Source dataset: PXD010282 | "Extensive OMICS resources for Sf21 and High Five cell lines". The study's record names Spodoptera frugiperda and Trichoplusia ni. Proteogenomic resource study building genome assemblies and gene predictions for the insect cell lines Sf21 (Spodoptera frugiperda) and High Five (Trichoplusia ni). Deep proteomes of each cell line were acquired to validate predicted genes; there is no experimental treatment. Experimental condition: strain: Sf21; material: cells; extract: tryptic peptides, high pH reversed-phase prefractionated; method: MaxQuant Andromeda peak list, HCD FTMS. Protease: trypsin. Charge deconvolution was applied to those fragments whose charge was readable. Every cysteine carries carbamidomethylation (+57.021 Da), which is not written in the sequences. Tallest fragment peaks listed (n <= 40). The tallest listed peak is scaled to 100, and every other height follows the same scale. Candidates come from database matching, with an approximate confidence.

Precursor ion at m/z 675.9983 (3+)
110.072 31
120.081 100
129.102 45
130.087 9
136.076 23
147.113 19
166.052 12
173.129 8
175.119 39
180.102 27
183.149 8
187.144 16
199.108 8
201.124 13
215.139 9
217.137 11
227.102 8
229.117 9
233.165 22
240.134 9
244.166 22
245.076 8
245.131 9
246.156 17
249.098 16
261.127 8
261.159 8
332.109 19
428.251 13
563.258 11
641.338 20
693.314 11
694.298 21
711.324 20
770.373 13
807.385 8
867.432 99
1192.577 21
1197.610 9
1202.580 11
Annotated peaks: y1 +R at 175.119, y5 at 641.338, y6 +E at 770.373, y7 +P at 867.432, y10 +STF at 1202.580, b6 at 711.324, b2-NH3 at 249.098, b5-NH3 at 563.258, b6-H2O at 693.314, b6-NH3 at 694.298, b7-NH3 at 807.385, internal IS-CO at 173.129, internal TL-CO at 187.144, internal PE-CO at 199.108, internal IS at 201.124, internal TL at 215.139, internal ML-CO at 217.137, internal PE at 227.102, internal ML at 245.131, Imm-H at 110.072, Imm-F at 120.081
Peptide: QHISNMLSTFPETLHDR - 90%
Modified residues: none | Formula: C87H136N26O28S | Calculated monoisotopic mass: 2024.9738 Da | Mass error: -0.4 ppm | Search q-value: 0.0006 | Organism: Spodoptera frugiperda | Measured neutral mass: 2024.973 Da | Order not fixed by the main ion series: Q1-M6, S8-F10, T13-D16